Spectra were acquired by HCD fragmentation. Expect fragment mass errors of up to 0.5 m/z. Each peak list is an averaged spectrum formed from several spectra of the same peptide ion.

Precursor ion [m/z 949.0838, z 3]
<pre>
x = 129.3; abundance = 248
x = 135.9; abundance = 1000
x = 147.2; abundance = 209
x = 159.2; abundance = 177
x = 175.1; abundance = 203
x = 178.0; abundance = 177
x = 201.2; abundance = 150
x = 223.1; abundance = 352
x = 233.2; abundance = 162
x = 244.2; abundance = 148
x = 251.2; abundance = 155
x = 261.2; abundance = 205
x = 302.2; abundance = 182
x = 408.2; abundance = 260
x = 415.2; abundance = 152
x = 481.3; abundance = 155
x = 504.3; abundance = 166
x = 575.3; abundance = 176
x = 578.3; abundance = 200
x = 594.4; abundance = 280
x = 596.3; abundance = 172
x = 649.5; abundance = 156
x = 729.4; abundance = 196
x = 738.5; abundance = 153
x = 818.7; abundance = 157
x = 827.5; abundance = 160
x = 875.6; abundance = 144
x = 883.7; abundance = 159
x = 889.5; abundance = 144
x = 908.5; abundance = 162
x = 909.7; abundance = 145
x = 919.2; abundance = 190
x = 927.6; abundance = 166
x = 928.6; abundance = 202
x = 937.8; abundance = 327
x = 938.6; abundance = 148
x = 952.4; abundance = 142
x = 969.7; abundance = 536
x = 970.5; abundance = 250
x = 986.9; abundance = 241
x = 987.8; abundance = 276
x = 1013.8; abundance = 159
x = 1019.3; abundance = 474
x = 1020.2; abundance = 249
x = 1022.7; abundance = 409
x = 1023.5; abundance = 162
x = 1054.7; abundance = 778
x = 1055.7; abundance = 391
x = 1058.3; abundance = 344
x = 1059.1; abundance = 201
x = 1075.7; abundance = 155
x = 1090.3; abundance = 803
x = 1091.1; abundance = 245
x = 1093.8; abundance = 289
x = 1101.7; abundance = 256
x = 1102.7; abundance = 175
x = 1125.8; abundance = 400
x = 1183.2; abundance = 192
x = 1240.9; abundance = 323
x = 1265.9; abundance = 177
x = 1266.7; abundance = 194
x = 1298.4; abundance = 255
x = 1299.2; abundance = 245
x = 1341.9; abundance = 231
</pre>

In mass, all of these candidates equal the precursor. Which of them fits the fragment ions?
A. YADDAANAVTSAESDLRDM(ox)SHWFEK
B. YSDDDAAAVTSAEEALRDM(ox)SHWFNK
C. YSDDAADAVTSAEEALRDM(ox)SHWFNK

Answer: B

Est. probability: 98%
Peak identities: y1 = 147.2 | y2 = 261.2 | y3 = 408.2 | y4 = 594.4 | y14(2+) = 875.6 | y15(2+) = 919.2 | y16(2+) = 969.7 | y17(2+) = 1019.3 | y18(2+) = 1054.7 | y19(2+) = 1090.3 | y20(2+) = 1125.8 | y21(2+) = 1183.2 | y22(2+) = 1240.9 | y22(3+) = 827.5 | y23(2+) = 1298.4 | b2 = 251.2 | b4 = 481.3 | b5 = 596.3 | b7 = 738.5 | b9 = 908.5 | b17(2+) = 883.7 | b20(2+) = 1058.3 | y2-17 = 244.2 | b12-18(2+) = 575.3 | a2 = 223.1 | Y immonium = 135.9 | W immonium = 159.2